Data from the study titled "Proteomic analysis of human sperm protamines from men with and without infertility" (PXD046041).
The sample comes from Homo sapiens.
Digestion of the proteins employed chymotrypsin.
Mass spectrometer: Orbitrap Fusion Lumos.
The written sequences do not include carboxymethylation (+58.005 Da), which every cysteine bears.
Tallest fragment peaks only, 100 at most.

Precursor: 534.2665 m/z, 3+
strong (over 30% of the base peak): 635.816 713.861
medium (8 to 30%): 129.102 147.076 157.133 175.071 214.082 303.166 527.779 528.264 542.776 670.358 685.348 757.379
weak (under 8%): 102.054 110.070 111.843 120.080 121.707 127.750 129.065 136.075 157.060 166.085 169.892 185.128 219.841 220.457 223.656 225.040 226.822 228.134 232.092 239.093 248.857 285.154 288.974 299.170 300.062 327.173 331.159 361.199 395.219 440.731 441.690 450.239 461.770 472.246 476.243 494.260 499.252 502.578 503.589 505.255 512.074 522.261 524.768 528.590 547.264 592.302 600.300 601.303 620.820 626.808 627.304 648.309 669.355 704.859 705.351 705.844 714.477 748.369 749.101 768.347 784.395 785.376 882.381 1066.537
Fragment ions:
102.054	imm E
110.070	imm H
147.076	a2
157.060	b2-18
175.071	b2
214.082	b3-18
232.092	b3
303.166	a4
331.159	b4
361.199	y2
476.243	y12(3+)
505.255	y13(3+)
527.779	y8(2+)
528.264	prec-18(3+)
528.590	prec-17(3+)
547.264	y4
592.302	y9(2+)
626.808	y10-18(2+)
627.304	y10-17(2+)
635.816	y10(2+)
648.309	y5
685.348	y11(2+)
704.859	y12-18(2+)
705.351	y12-17(2+)
713.861	y12(2+)
748.369	y13-18(2+)
757.379	y13(2+)
768.347	y6-17
785.376	y6
Candidate sequences: {"SSGVSEIRHTADRW": "near certain"}
Elemental formula: C67H105N23O23
Cleavages seen: 10 of 13
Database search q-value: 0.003
From protein: Heat shock protein beta-1 (HSPB1, P04792)
Taxon: Homo sapiens
Observed mass: 1599.778 Da
Order taken from the database: I7-R8, A11-D12, R13-W14